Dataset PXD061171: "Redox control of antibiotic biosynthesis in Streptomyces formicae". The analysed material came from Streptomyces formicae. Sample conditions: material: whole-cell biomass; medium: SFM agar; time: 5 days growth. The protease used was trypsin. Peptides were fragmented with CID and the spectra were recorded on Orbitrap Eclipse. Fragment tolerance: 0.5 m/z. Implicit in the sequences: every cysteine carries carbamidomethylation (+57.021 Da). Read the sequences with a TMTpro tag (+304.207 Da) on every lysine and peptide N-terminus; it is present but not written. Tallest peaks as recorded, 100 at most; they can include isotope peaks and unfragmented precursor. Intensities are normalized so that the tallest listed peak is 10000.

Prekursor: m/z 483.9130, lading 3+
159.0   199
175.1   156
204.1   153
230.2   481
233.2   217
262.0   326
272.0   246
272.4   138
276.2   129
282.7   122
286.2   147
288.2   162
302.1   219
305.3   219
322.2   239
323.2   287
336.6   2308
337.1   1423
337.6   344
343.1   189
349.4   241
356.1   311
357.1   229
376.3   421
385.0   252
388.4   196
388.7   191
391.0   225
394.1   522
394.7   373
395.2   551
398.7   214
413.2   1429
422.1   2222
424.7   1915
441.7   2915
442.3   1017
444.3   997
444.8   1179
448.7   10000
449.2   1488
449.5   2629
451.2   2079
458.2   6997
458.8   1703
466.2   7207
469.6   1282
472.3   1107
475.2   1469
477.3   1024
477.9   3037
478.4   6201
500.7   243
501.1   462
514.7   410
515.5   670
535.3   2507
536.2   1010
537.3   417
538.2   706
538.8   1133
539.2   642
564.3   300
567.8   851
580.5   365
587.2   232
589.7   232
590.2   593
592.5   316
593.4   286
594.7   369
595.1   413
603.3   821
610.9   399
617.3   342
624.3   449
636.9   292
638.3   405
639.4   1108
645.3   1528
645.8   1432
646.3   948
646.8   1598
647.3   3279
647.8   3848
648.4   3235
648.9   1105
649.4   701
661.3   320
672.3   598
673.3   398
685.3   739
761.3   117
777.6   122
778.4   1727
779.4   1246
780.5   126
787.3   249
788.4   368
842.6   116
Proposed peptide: ATWDHLCSR
Probability: 99%
Other candidates: none
Mods: only the fixed ones
Monoisotopic mass: 1448.7155 Da
Mass error: +1.1 ppm
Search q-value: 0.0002
Source protein: Uncharacterized protein (KY5_1559, A0A291Q517)
Residues: 39-47
Protein's organism: Streptomyces formicae
Measured neutral mass: 1448.717 Da
Stretches of unproven order: S8-R9
Peak assignments: {"458.2": "b5^2+", "477.9": "precursor-H2O^3+", "535.3": "y4", "336.6": "y5^2+", "422.1": "y3", "778.4": "b4", "645.3": "b3-H2O", "449.2": "a2 or b5-H2O^2+", "477.3": "b2", "536.2": "y4 isotope", "672.3": "y5", "376.3": "b1", "262.0": "y2", "787.3": "y6"}